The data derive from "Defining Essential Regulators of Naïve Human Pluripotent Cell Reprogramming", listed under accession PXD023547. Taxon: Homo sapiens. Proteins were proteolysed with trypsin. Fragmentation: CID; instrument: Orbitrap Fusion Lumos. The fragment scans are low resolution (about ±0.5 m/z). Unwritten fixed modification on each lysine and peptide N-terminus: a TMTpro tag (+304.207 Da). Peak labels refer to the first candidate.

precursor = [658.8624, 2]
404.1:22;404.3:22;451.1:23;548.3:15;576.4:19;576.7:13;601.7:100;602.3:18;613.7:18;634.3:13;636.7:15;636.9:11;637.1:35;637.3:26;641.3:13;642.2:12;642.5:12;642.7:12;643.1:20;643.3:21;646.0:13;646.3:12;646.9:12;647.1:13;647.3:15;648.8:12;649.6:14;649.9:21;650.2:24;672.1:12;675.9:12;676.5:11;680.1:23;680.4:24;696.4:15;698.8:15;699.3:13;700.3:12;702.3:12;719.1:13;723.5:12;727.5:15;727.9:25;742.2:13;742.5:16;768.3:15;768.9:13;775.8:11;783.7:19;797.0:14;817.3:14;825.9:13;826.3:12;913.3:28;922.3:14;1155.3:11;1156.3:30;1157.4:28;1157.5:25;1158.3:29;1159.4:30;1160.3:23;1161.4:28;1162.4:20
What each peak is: -
Candidate peptides: unassigned
Neutral mass: 1315.710 Da